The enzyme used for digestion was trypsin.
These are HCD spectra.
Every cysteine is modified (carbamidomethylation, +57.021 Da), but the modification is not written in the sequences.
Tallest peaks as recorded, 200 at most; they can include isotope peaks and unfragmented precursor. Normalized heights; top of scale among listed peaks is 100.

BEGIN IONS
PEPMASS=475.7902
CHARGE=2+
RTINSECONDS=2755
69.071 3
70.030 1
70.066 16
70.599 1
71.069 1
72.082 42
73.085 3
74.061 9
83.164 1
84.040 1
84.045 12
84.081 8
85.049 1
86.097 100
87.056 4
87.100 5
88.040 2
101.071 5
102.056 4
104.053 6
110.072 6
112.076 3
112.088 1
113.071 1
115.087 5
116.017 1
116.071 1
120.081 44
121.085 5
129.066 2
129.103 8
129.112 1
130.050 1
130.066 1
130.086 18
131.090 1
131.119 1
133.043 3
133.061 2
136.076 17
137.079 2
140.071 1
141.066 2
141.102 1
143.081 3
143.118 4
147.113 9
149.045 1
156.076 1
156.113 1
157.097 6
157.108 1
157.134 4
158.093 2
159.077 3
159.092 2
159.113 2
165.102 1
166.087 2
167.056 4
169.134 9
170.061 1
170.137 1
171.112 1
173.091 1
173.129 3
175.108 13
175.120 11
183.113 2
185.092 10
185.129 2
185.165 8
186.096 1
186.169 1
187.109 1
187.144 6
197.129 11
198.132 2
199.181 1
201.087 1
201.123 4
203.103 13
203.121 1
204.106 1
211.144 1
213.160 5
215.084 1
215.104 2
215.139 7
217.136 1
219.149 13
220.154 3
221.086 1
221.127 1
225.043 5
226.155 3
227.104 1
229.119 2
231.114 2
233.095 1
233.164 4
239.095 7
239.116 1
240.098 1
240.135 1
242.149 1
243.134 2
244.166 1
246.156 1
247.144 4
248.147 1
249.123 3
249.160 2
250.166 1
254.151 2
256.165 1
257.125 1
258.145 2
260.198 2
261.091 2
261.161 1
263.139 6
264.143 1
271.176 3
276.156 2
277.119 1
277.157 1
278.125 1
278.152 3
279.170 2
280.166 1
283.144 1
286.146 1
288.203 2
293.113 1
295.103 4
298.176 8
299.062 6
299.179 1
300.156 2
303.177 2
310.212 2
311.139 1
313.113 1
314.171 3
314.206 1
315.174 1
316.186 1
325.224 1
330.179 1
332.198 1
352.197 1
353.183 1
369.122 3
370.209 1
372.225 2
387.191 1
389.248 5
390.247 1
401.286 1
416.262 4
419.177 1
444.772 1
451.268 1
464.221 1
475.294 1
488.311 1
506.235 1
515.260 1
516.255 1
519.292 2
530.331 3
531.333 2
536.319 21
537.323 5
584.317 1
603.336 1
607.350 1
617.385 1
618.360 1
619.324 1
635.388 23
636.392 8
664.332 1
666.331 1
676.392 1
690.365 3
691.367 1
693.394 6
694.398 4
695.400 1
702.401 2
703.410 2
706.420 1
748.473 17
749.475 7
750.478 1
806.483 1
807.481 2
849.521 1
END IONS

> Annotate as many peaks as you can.
72.082: Imm-V, 73.085: Imm-V isotope, 74.061: a1, 86.097: Imm-L/I, 87.100: Imm-L/I isotope, 112.088: Imm-R-NH3, 120.081: Imm-F, 121.085: Imm-F isotope, 129.112: Imm-R, 157.108: y1-H2O, 158.093: y1-NH3, 175.108: a2, 175.120: y1, 185.092: b2-H2O, 185.165: int. IV-CO, 186.096: b2-H2O isotope, 186.169: int. IV-CO isotope, 187.144: int. TI-CO, 197.129: int. TI-H2O, 198.132: int. TI-H2O isotope, 203.103: b2, 204.106: b2 isotope, 213.160: int. IV, 215.139: int. TI, 219.149: int. VF-CO, 220.154: int. VF-CO isotope, 221.127: int. FT-CO, 231.114: int. FT-H2O, 247.144: int. VF, 248.147: int. VF isotope, 249.123: int. FT, 271.176: y2-NH3, 288.203: y2, 298.176: b3-H2O, 299.179: b3-H2O isotope, 314.206: int. TIV, 316.186: b3, 372.225: y3-NH3, 389.248: y3, 390.247: y3 isotope, 416.262: y7-H2O++, 519.292: y4-NH3, 536.319: y4, 537.323: y4 isotope, 618.360: y5-NH3, 635.388: y5, 636.392: y5 isotope, 748.473: y6, 749.475: y6 isotope, 750.478: y6 2nd isotope, 849.521: y7

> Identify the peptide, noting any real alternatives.
TTIVFTLR - 99%